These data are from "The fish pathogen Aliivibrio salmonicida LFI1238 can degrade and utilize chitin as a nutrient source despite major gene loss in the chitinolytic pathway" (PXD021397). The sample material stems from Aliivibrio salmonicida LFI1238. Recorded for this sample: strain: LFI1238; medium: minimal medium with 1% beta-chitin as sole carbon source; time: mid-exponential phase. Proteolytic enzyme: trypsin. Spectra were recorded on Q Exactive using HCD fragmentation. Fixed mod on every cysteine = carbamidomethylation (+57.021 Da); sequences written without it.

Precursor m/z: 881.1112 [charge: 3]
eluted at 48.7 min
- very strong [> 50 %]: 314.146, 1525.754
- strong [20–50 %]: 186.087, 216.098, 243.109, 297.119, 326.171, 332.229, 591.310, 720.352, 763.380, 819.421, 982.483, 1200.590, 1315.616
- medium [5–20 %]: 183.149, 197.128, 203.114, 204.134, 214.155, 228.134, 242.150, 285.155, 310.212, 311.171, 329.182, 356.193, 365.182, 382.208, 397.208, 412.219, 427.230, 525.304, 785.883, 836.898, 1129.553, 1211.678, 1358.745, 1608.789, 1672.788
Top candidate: ANQLSQLTLM[+15.9949]PLDAFYVEGSDKGK - firm
Mods: oxidation on M10 | Chemical formula: C116H185N29O39S | Precursor error: +0.5 ppm | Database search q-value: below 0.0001 | Organism: Aliivibrio salmonicida | Neutral mass: 2640.312 Da
Peaks accounted for: y14 = 1525.754, b3 = 314.146, b2 = 186.087, y6 = 591.310, int(PLD) = 326.171, y9 = 982.483, y7 = 720.352, y8 = 819.421, y12 = 1315.616, b3-NH3 = 297.119, y14^2 = 763.380, y11 = 1200.590, int(SQ) = 216.098, y3 = 332.229, int(NQ) = 243.109, y10 = 1129.553, int(NQL) = 356.193, b4 = 427.230, int(QL) = 242.150, int(QLS) = 329.182, int(QL-CO) = 214.155, y15 = 1672.788, int(PLDA) = 397.208, int(QLS-H2O) = 311.171, y2 = 204.134, y15^2 = 836.898, y15-CH4SO = 1608.789